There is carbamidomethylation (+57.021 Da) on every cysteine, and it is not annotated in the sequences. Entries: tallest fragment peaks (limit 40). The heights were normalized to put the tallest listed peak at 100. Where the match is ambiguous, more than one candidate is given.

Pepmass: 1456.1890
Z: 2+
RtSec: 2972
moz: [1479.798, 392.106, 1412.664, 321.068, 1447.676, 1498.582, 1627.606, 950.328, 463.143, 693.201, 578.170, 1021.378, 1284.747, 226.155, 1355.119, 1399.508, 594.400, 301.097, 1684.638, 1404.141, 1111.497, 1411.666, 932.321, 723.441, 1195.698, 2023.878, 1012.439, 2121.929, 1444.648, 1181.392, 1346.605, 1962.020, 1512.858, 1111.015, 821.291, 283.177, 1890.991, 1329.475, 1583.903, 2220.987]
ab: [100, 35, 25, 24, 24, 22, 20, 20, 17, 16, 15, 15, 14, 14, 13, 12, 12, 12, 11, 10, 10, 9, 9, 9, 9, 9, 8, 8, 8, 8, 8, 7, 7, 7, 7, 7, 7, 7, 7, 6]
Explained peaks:
| m/z | ion |
|---|---|
| 226.155 | int. PK |
| 283.177 | int. GPK |
| 321.068 | b2 |
| 392.106 | b3 |
| 463.143 | b4 |
| 578.170 | b5 |
| 693.201 | b6 |
| 821.291 | b7 |
| 932.321 | b8-H2O |
| 950.328 | b8 |
| 1021.378 | b9 |
| 1111.015 | b20²⁺ |
| 1181.392 | b10 |
| 1284.747 | y13 |
| 1346.605 | b25-NH3²⁺ |
| 1355.119 | b25²⁺ |
| 1399.508 | b12 |
| 1411.666 | b26²⁺ |
| 1447.676 | prec-NH3²⁺ |
| 1498.582 | b13 |
| 1512.858 | y15 |
| 1583.903 | y16 |
| 1627.606 | b14 |
| 1684.638 | b15 |
| 1890.991 | y18 |
| 1962.020 | y19 |
| 2121.929 | b19 |
| 2220.987 | b20 |
Peptide matches:
- CCAADDKEACFAVEGPKLVVSTQTALA 99%
PTMs: only the fixed ones
Elemental formula: C122H199N33O43S3
Monoisotopic mass: 2910.3562 Da
Mass error: +2.5 ppm
Cleavages seen: 18 of 26
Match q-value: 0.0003
Observed mass: 2910.363 Da
Order taken from the database: P16-V19, S21-A25

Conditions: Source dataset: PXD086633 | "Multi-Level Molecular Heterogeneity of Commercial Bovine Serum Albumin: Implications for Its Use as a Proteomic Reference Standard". The material is from Bos taurus. The sample: material: commercial serum albumin preparation; commercial source: Merck-Sigma; extract: reduced, carbamidomethylated, trypsin digest. The digest was prepared with trypsin. Setup: Q Exactive, HCD.